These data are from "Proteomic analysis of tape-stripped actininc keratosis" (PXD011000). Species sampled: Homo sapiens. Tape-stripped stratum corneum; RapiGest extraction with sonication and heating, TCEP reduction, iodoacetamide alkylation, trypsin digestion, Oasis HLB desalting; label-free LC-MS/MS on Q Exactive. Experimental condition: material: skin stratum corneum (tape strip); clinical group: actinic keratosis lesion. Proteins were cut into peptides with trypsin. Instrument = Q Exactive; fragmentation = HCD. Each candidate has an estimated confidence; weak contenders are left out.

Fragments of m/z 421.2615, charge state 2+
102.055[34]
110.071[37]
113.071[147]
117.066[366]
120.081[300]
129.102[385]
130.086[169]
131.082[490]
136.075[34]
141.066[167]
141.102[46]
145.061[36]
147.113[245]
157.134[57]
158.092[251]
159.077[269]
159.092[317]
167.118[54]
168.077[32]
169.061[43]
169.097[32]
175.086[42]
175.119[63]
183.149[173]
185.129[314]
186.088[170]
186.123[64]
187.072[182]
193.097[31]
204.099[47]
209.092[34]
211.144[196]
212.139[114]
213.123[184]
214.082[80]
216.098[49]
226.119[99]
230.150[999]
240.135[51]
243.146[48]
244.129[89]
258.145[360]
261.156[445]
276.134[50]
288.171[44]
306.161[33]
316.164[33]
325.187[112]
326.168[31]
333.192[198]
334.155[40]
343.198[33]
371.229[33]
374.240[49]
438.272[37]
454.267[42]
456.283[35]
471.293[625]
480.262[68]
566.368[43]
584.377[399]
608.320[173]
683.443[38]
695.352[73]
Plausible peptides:
- (cam)-TVIPINK - 85%
- something else - 15%
Elemental formula: C38H68N10O11 | Calculated monoisotopic mass: 840.5069 Da | Bonds covered: 6 of 6 | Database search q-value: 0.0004 | Protein's organism: Homo sapiens
Ions assigned:
ion	m/z
y(1)-H2O	129.102
y(1)-NH3	130.086
a(1)	131.082
y(1)	147.113
b(1)	159.077
int IP-CO	183.149
int IP	211.144
a(2)	230.150
b(2)-H2O	240.135
y(2)-H2O	243.146
y(2)-NH3	244.129
b(2)	258.145
y(2)	261.156
int PIN	325.187
b(3)	371.229
y(3)	374.240
int IPIN	438.272
y(4)-NH3	454.267
y(4)	471.293
y(5)	584.377
y(6)	683.443